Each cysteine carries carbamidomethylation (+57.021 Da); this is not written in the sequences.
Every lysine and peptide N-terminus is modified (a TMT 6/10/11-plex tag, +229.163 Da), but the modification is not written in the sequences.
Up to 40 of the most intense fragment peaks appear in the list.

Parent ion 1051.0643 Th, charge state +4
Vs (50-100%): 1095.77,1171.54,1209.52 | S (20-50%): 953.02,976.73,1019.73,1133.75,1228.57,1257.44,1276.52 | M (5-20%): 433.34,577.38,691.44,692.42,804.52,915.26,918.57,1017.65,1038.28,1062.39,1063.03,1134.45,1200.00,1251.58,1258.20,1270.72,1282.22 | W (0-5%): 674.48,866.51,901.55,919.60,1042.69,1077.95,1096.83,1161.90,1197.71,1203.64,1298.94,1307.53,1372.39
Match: TIGTKPVAHIDQFTADMLGSAELAEEVNLNGSGK 90%
Modified residues: only the fixed ones
Molecular formula: C175[13C]12H305N44[15N]3O59S
Theoretical neutral mass: 4200.2345 Da
Intensity explained: 31%
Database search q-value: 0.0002
Protein match: T-complex protein 1 subunit delta (CCT4, P50991)
Residues: 339-372
Annotation:
y2: 433.34
y4: 577.38
y5: 691.44
y5 isotope: 692.42
y6: 804.52
y7-NH3: 901.55
b22+++: 915.26
y7: 918.57
y7 isotope: 919.60
y8: 1017.65
b26+++: 1062.39
b28+++: 1133.75
b19++ or y31-H2O+++: 1228.57
b32+++: 1257.44
b21++: 1307.53

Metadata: The sample comes from Homo sapiens. Proteins were cut into peptides with trypsin. Fragmentation by CID; spectra measured on Orbitrap Fusion Lumos. Fragments were measured at unit resolution, so match them within 0.5 m/z.